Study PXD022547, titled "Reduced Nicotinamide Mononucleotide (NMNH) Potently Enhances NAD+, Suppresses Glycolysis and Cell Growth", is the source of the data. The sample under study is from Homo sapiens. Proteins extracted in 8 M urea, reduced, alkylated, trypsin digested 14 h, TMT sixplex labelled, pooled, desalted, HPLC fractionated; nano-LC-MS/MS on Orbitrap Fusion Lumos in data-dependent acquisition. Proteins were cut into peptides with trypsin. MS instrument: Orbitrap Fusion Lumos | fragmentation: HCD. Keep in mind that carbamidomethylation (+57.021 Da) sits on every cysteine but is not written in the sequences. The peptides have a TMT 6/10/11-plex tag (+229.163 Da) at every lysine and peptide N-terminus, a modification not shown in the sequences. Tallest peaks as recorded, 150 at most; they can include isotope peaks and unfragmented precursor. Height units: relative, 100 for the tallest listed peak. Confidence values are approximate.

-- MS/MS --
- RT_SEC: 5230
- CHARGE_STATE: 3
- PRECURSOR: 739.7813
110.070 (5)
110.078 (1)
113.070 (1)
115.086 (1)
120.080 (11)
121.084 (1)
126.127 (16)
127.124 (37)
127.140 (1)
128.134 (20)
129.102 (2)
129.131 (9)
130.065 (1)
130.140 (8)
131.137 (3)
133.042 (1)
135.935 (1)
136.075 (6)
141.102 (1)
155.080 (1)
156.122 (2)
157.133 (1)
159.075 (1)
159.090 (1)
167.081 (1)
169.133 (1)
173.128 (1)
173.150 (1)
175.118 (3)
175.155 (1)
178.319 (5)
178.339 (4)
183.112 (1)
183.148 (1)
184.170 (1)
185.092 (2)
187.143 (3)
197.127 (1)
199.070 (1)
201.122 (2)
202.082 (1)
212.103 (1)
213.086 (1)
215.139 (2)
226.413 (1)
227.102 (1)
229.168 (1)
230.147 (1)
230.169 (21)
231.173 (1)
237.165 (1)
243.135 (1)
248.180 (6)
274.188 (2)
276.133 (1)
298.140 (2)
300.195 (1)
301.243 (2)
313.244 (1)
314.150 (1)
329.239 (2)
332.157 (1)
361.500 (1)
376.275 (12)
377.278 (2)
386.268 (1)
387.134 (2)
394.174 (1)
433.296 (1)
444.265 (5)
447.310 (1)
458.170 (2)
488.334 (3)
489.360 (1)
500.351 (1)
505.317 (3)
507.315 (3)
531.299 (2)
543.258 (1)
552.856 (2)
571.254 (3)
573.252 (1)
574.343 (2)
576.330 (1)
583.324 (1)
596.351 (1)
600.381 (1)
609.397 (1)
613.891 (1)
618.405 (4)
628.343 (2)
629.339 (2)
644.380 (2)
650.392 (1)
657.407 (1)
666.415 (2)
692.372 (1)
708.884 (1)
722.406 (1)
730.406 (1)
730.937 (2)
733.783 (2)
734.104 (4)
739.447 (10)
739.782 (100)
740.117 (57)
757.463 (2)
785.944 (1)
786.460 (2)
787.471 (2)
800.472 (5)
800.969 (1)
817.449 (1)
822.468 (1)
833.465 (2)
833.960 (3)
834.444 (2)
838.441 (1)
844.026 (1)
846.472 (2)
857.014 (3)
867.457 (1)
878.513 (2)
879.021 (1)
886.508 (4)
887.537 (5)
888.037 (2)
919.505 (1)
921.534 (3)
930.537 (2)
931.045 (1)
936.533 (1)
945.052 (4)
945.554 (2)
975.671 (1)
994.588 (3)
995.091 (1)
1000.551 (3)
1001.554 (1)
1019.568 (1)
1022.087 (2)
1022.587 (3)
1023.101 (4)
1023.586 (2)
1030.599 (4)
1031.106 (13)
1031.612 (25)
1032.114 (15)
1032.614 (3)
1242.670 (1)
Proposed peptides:
#1 VDSLLENLEKIEK: 99%
Modifications: only the fixed ones
Molecular formula: C91[13C]12H176N19[15N]3O30
Mass error: -0.7 ppm
Cleavages seen: 12 of 12
Annotation: 126.13 = reporter ion, 127.12 = reporter ion, 127.14 = reporter ion, 128.13 = reporter ion, 129.13 = reporter ion, 130.14 = reporter ion, 131.14 = reporter ion, 230.17 = intact tag, 231.17 = intact tag isotope, 301.24 = a1, 329.24 = b1, 376.28 = y1, 377.28 = y1 isotope, 444.27 = b2, 488.33 = y4++, 505.32 = y2, 531.30 = b3, 552.86 = y5++, 609.40 = y6++, 618.41 = y3, 644.38 = b4, 657.41 = y7-H2O++, 666.42 = y7++, 730.94 = y8++, 733.78 = p-H2O+++, 734.10 = p-NH3+++, 739.78 = p+++, 740.12 = p+++ isotope, 757.46 = b5, 800.47 = b10++, 800.97 = b10++ isotope, 844.03 = y10++, 857.01 = b11++, 886.51 = b6, 887.54 = y11++, 888.04 = y11++ isotope, 921.53 = b12++, 936.53 = y12-NH3++, 945.05 = y12++, 945.55 = y12++ isotope, 975.67 = y4, 1000.55 = b7, 1001.55 = b7 isotope, 1242.67 = b9